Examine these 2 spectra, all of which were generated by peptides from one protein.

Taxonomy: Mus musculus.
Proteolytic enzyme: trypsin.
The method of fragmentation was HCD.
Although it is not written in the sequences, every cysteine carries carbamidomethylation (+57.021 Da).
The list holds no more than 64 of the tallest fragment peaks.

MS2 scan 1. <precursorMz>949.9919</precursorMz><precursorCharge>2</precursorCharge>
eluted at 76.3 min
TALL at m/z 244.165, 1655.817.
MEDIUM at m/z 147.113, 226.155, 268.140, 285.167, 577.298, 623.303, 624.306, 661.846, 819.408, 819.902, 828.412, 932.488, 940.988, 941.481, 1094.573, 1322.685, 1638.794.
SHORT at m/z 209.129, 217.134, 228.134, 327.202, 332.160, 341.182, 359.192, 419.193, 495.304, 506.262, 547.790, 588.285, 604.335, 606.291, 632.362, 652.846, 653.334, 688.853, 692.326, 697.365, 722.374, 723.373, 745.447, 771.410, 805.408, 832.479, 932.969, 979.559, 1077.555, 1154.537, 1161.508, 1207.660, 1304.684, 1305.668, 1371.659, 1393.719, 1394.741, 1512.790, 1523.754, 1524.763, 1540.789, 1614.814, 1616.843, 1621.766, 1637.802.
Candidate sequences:
1. QRPIHLSFDIDAFDPK (very strong)
Assignments:
mz,ion
147.113,y1+
226.155,y2-H2O+
244.165,y2+
268.140,b2-NH3+
285.167,b2+
341.182,y3-H2O+
359.192,y3+
495.304,b4+
506.262,y4+
547.790,b9++
577.298,y5+
604.335,b10++
632.362,b5+
652.846,b11-H2O++
653.334,b11-NH3++
661.846,b11++
688.853,b12-NH3++
692.326,y6+
697.365,b12++
745.447,b6+
805.408,y7+
819.408,b14-H2O++
819.902,b14-NH3++
828.412,b14++
832.479,b7+
940.988,precursor-H2O++
941.481,precursor-NH3++
1077.555,b9-NH3+
1094.573,b9+
1154.537,y10+
1207.660,b10+
1304.684,b11-H2O+
1305.668,b11-NH3+
1322.685,b11+
1393.719,b12+
1512.790,a13+
1523.754,b13-NH3+
1524.763,b13-NH3+ isotope
1540.789,b13+
1614.814,y14+
1637.802,b14-H2O+
1638.794,b14-NH3+
1655.817,b14+

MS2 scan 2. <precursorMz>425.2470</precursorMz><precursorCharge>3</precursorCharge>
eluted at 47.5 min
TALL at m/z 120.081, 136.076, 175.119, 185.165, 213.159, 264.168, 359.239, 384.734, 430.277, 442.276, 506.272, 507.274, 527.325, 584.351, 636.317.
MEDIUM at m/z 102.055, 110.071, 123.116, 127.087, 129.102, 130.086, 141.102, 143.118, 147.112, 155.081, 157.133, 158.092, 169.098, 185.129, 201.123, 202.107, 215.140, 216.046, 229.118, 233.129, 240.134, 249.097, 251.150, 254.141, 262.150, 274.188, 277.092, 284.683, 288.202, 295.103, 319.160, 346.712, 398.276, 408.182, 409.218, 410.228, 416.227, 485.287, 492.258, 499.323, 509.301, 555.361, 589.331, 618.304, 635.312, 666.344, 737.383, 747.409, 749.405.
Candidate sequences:
1. KLGVEYGPAAIR (very strong)
Assignments:
mz,ion
102.055,Imm-E
136.076,Imm-Y
141.102,b3-H2O++
158.092,y1-NH3+
175.119,y1+
240.134,int PAA
264.168,b5++
288.202,y2+
359.239,y3+
398.276,b4+
430.277,y4+
499.323,a5+
509.301,b5-H2O+
527.325,b5+
584.351,y6+
747.409,b7+

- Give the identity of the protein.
  Arginase-2, mitochondrial (Arg2, O08691).

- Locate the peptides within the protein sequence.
  KLGVEYGPAAIR (39-50), QRPIHLSFDIDAFDPK (243-258).

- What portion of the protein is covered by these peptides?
  28 of 354 amino acid residues (8%).